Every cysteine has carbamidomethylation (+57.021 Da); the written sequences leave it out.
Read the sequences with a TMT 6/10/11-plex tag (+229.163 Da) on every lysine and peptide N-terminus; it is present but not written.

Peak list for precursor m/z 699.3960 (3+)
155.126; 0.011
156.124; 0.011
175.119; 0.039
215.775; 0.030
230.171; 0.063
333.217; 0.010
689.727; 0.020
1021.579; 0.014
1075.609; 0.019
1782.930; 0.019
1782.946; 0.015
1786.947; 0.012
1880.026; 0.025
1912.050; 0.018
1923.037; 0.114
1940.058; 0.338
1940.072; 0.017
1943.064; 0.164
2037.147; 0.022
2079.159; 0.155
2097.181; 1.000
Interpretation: MKESSPSGSKSQR
ID confidence: low
Next best: none close
Peak assignments: 230.171 intact tag; 175.119 y1; 1075.609 y8; 1021.579 b5; 333.217 a1

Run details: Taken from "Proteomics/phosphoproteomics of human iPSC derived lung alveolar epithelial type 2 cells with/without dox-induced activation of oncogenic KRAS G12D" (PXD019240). Species: Homo sapiens. The sample: strain: iPSC line with NKX2-1 GFP and SFTPC tdTomato reporters; material: iPSC-derived alveolar epithelial type 2 cells; genotype: doxycycline-inducible KRAS G12D in AAVS1; extract: whole proteome; tmt mix: doxycycline vs vehicle. Digest: trypsin. These spectra were measured on Q Exactive HF-X. The peak lists were processed by MaxQuant, which moves fragments of known charge to their 1+ m/z.